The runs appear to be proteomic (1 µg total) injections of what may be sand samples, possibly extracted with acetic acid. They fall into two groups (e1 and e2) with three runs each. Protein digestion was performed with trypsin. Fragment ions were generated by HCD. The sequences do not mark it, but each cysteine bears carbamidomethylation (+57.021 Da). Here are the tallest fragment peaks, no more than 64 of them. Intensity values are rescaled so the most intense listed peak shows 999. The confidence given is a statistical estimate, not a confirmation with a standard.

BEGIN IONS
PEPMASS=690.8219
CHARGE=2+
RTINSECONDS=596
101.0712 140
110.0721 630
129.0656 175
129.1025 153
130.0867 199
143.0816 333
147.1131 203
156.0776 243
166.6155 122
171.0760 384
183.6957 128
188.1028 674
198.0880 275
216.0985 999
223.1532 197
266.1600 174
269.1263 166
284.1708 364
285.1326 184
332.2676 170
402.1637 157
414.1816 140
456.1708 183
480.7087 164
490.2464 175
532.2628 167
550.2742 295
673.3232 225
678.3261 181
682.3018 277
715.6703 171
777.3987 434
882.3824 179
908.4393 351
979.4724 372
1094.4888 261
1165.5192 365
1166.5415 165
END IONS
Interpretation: NTADAMVQHEHK (prob. 99%)
Modified residues: none; Chemical formula: C56H89N19O20S; Theoretical neutral mass: 1379.6252 Da; Intensity explained: 71%; Backbone bonds with an ion: 9 of 11; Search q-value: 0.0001; Observed mass: 1379.629 Da
Peak labels:
y1+ +K: 147.11
y2+ +H: 284.17
y4+ +HE: 550.27
y5+ +Q: 678.33
y6+ +V: 777.40
y7+ +M: 908.44
y8+ +A: 979.47
y8++: 490.25
y9+ +D: 1094.49
y10+ +A: 1165.52
b2+ +NT: 216.10
b4+ +AD: 402.16
y1-H2O+: 129.10
y1-NH3+: 130.09
y2-H2O+: 266.16
y4-H2O+: 532.26
b2-H2O+: 198.09
b3-H2O+: 269.13
b5-NH3+: 456.17
a2+: 188.10
precursor-NH3++: 682.30
imm Q: 101.07
imm H: 110.07